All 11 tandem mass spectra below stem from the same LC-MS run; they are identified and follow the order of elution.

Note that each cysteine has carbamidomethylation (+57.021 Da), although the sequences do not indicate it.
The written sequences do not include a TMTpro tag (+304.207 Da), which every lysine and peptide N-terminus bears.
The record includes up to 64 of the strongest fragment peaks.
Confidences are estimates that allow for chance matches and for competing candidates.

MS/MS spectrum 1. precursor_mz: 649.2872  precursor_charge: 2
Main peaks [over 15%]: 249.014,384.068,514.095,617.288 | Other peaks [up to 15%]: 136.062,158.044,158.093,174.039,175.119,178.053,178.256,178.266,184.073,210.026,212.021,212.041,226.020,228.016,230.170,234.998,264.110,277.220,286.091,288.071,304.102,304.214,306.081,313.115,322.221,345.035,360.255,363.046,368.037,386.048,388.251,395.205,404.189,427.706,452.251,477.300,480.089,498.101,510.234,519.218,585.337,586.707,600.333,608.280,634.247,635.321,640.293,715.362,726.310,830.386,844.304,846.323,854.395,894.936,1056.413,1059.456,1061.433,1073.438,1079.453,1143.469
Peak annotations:
mz,ion
175.119,y1
404.189,y4
519.218,y5
634.247,y6
846.323,y8
452.251,b1
158.093,y1-NH3
600.333,b3-CH4SO
715.362,b4-CH4SO
830.386,b5-CH4SO
1059.456,b8-CH4SO
617.288,precursor-CH4SO(2+)
Proposed peptide: M[Oxidation]PDDDGGDR (prob. 90%)

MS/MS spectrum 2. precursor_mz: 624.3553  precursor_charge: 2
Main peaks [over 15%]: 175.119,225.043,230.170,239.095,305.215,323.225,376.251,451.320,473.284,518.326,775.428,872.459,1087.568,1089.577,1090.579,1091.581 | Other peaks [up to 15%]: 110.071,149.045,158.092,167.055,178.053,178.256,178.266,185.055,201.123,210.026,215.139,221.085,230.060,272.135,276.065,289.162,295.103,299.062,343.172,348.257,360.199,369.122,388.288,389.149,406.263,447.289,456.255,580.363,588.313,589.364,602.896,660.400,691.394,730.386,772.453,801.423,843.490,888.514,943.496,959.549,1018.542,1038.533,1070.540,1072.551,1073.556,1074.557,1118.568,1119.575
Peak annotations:
mz,ion
175.119,y1
289.162,y2
360.199,y3
473.284,y4
588.313,y5
730.386,y7
801.423,y8
872.459,y9
376.251,b1
447.289,b2
518.326,b3
589.364,b4
660.400,b5
775.428,b6
888.514,b7
959.549,b8
158.092,y1-NH3
272.135,y2-NH3
343.172,y3-NH3
456.255,y4-NH3
348.257,a1
305.215,tag ion
Proposed peptide: AAAAADLANR (prob. 99%)

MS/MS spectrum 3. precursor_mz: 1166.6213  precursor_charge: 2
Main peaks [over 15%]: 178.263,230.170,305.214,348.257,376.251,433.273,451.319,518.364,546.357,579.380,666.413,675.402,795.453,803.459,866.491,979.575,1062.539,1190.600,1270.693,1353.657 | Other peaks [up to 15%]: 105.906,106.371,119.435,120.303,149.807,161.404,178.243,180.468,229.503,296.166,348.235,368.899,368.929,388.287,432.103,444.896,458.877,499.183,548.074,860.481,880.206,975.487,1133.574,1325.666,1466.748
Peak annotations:
mz,ion
451.319,y1
579.380,y2
666.413,y3
795.453,y4
866.491,y5
979.575,y6
1270.693,y9
376.251,b1
433.273,b2
546.357,b3
675.402,b4
803.459,b5
860.481,b6
1062.539,b8
1133.574,b9
1190.600,b10
1353.657,b11
1466.748,b12
348.257,a1
518.364,a3
1325.666,a11
305.214,tag ion
Proposed peptide: AGLEQGSDAGYLAESQK (prob. 99%)

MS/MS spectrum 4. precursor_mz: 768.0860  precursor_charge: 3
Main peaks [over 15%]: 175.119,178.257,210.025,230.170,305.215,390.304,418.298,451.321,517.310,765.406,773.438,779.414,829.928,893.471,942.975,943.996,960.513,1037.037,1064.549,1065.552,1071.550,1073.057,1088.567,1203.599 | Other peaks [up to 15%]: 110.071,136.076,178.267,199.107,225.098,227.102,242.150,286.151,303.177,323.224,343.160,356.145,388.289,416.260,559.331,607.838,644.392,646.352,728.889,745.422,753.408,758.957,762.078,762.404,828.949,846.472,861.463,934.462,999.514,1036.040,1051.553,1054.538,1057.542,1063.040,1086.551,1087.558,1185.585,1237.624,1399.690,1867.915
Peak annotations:
mz,ion
175.119,y1
303.177,y2
416.260,y3
517.310,y4
646.352,y5
745.422,y6
846.472,y7
960.513,y8
1088.567,y9
1203.599,y10
765.406,y13(2+)
829.928,y14(2+)
942.975,y16(2+)
418.298,b1
644.392,b3
773.438,b4
607.838,b8(2+)
728.889,b10(2+)
779.414,b11(2+)
828.949,b12(2+)
893.471,b13(2+)
943.996,b14(2+)
286.151,y2-NH3
1071.550,y9-NH3
1185.585,y10-H2O
1399.690,y12-NH3
1867.915,y16-NH3
934.462,y16-NH3(2+)
390.304,a1
762.078,precursor-H2O(3+)
762.404,precursor-NH3(3+)
199.107,internal PE-CO
227.102,internal PE
242.150,internal LQ
356.145,internal PEE
305.215,tag ion
Proposed peptide: LPEELGRDQNTVETLQR (prob. 99%)

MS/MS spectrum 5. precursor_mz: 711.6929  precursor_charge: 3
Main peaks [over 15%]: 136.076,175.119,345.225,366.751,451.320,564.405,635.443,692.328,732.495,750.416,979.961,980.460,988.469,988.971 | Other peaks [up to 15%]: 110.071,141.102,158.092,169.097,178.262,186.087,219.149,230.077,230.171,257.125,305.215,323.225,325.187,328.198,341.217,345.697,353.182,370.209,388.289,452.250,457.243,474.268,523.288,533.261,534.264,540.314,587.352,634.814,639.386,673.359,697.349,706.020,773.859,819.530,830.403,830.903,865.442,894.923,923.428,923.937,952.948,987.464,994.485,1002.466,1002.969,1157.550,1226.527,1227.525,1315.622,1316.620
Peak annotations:
mz,ion
175.119,y1
345.225,y3
474.268,y4
587.352,y5
750.416,y6
865.442,y7
994.485,y8
1157.550,y9
1315.622,y11
345.697,b3(2+)
634.814,b8(2+)
692.328,b9(2+)
773.859,b10(2+)
830.403,b11(2+)
894.923,b12(2+)
923.428,b13(2+)
158.092,y1-NH3
328.198,y3-NH3
457.243,y4-NH3
673.359,b3-NH3
706.020,precursor-NH3(3+)
136.076,imm Y
305.215,tag ion
830.903,b11(2+) isotope
923.937,b13(2+) isotope
1316.620,y11 isotope
Proposed peptide: NRDQGTYEDYLEGLR (prob. 99%)

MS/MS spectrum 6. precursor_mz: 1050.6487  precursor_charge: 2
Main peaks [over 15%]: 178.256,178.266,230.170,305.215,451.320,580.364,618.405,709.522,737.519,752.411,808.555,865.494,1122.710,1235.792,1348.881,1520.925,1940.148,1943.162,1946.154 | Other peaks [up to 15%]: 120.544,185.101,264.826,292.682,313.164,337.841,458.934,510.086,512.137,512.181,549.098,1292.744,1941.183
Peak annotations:
mz,ion
451.320,y1
580.364,y2
752.411,y4
865.494,y5
1292.744,y9
737.519,b1
808.555,b2
1122.710,b5
1235.792,b6
618.405,b6(2+)
1348.881,b7
1520.925,b9
709.522,a1
305.215,tag ion
Proposed peptide: KATVNLLGDEK (prob. 99%)

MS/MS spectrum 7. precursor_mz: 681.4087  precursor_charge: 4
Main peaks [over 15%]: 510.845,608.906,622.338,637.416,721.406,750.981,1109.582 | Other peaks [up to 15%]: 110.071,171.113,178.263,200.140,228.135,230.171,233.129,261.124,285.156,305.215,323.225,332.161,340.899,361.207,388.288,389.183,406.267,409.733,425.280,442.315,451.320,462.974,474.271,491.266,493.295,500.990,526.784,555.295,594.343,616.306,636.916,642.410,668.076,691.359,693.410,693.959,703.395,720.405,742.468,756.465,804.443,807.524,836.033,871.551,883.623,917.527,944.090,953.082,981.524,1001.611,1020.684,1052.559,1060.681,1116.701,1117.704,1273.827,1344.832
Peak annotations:
mz,ion
451.320,y1
883.623,y2
442.315,y2(2+)
1020.684,y3
510.845,y3(2+)
340.899,y3(3+)
608.906,y5(2+)
1273.827,y6
637.416,y6(2+)
425.280,y6(3+)
693.959,y7(2+)
462.974,y7(3+)
750.981,y8(2+)
500.990,y8(3+)
807.524,y9(2+)
836.033,y10(2+)
871.551,y11(2+)
953.082,y12(2+)
1001.611,y13(2+)
668.076,y13(3+)
406.267,b1
493.295,b2
622.338,b3
721.406,b4
981.524,b6
1052.559,b7
1109.582,b8
742.468,y8-NH3(2+)
703.395,b4-H2O
594.343,a3
693.410,a4
171.113,internal GI
200.140,internal IN-CO
228.135,internal IN
233.129,internal PY-CO
261.124,internal PY
285.156,internal GIN
332.161,internal PYA
389.183,internal PYAG
616.306,internal PYAGIN
110.071,imm H
305.215,tag ion
Proposed peptide: TSEVPYAGINIGPVHKK (prob. 99%)

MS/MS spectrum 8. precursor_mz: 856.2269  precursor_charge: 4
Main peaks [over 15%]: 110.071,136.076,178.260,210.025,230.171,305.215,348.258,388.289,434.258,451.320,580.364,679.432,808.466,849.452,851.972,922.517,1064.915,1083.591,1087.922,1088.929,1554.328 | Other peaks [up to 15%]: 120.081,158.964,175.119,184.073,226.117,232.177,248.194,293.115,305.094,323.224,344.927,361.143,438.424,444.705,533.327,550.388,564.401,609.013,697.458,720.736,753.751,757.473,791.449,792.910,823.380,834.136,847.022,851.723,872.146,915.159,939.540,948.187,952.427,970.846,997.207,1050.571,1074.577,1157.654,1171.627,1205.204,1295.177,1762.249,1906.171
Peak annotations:
mz,ion
451.320,y1
580.364,y2
679.432,y3
808.466,y4
922.517,y5
1050.571,y6
757.473,y11(3+)
434.258,b1
823.380,b4
952.427,b5
792.910,b8(2+)
849.452,b9(2+)
753.751,b11(3+)
791.449,b12(3+)
834.136,b13(3+)
872.146,b14(3+)
915.159,b15(3+)
948.187,b16(3+)
851.723,precursor-H2O(4+)
851.972,precursor-NH3(4+)
305.215,tag ion
Proposed peptide: EMEEEAEKLKELQNEVEK (prob. 99%)

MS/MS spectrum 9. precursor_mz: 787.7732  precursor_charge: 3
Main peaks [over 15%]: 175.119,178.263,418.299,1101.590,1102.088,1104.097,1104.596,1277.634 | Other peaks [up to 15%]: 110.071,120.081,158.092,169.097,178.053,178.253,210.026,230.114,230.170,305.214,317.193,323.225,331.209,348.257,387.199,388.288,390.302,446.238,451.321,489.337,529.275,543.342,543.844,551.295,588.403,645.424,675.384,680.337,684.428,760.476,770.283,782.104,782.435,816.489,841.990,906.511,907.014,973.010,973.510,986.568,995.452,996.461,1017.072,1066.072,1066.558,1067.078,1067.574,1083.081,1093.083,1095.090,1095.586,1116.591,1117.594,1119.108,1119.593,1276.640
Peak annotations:
mz,ion
175.119,y1
551.295,y4
680.337,y5
995.452,y7
1276.640,y10
418.299,b1
489.337,b2
588.403,b3
645.424,b4
816.489,b6
543.342,b8(2+)
158.092,y1-NH3
387.199,y3-NH3
390.302,a1
782.104,precursor-NH3(3+)
120.081,imm F
305.214,tag ion
543.844,b8(2+) isotope
782.435,precursor-NH3(3+) isotope
1277.634,y10 isotope
Proposed peptide: LAVGNGLRPAIWEEFTQR (prob. 99%)

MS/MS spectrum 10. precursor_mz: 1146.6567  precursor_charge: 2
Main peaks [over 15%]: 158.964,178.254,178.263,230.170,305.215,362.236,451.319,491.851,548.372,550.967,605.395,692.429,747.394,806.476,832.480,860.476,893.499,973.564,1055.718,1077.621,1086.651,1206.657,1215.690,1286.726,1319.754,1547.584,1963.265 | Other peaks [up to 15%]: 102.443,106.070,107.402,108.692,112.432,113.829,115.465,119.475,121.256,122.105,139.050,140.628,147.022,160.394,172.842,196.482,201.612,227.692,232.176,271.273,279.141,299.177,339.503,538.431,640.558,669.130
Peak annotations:
mz,ion
451.319,y1
548.372,y2
605.395,y3
692.429,y4
806.476,y5
893.499,y6
1077.621,y8
1206.657,y9
1319.754,y10
362.236,b1
747.394,b6
860.476,b7
973.564,b8
1086.651,b9
1215.690,b10
1286.726,b11
832.480,a7
305.215,tag ion
Proposed peptide: GPGGSSLLIEALSNSGPK (prob. 99%)

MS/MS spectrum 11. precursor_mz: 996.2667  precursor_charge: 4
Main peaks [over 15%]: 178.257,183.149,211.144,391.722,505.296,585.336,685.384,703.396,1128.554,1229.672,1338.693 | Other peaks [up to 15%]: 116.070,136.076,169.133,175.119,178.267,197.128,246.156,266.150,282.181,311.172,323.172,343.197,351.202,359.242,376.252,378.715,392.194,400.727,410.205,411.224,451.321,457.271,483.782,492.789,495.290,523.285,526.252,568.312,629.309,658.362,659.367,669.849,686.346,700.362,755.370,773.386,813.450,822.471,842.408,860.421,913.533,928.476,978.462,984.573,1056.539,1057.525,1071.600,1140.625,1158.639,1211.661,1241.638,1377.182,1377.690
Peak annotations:
mz,ion
175.119,y1
246.156,y2
359.242,y3
585.336,y5
700.362,y6
813.450,y7
928.476,y8
1057.525,y9
1128.554,y10
1241.638,y11
1338.693,y12
669.849,y12(2+)
1377.182,y27(2+)
376.252,b1
505.296,b2
703.396,b4
913.533,b6
984.573,b7
1071.600,b8
1158.639,b9
1229.672,b10
568.312,y5-NH3
685.384,b4-H2O
1140.625,b9-H2O
1211.661,b10-H2O
169.133,internal PV-CO
183.149,internal PL-CO
197.128,internal PV
211.144,internal PL
266.150,internal APP
282.181,internal PLA
311.172,internal PVN
323.172,internal PPAG
410.205,internal PPAGS
411.224,internal PLAE
523.285,internal PPAGSL
526.252,internal PLAED
136.076,imm Y
1377.690,y27(2+) isotope
Proposed peptide: AEPTPLASSAPPAGSLYSSPVNSSAPLAEDIDPELAR (prob. 99%)

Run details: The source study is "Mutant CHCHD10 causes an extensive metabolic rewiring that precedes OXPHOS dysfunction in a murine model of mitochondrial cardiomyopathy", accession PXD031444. Species sampled: Mus musculus. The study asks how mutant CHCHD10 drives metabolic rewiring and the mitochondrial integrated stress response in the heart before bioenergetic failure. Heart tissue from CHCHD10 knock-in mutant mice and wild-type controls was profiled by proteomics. The sample: material: heart. Proteins were digested with trypsin. Mass spectrometer Orbitrap Fusion Lumos, fragmentation HCD.